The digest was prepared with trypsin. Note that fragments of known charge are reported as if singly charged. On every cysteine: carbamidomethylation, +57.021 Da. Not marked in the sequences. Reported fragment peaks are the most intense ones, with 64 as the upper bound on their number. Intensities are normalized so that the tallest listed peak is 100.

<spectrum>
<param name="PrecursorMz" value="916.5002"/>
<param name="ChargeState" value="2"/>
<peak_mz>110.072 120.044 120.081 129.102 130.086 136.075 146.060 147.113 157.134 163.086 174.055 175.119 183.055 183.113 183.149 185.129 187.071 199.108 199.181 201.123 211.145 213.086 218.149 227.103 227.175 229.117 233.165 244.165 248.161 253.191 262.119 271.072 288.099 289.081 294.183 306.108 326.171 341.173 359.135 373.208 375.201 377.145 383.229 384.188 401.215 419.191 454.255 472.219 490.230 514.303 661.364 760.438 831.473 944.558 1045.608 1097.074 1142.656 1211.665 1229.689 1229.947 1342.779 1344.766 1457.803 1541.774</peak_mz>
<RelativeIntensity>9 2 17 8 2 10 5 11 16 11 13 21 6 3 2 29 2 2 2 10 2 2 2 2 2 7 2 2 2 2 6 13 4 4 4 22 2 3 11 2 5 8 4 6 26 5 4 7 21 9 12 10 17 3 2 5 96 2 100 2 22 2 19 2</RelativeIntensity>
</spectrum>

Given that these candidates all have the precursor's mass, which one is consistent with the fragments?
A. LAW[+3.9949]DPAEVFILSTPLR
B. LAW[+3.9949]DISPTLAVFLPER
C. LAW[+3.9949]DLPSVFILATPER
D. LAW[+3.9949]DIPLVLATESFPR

B. How many b and y ions does each candidate match? 6 for A, 15 for B, 9 for C and 7 for D.

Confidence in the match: 0.90
Peaks accounted for: {"175.119": "y1", "401.215": "y3", "514.303": "y4", "661.364": "y5", "760.438": "y6", "831.473": "y7", "944.558": "y8", "1045.608": "y9", "1142.656": "y10", "1229.689": "y11", "1342.779": "y12", "1457.803": "y13", "185.129": "b2", "375.201": "b3", "490.230": "b4", "384.188": "y3-NH3", "472.219": "b4-H2O", "157.134": "a2", "183.113": "int. IS-H2O", "183.149": "int. LP-CO", "199.108": "int. PT", "201.123": "int. IS", "211.145": "int. LP", "227.103": "int. PE", "229.117": "int. DI", "262.119": "int. AW[+3.9949]", "306.108": "int. W[+3.9949]D", "377.145": "int. AW[+3.9949]D", "383.229": "int. PTLA", "419.191": "int. W[+3.9949]DI", "120.081": "immonium F"}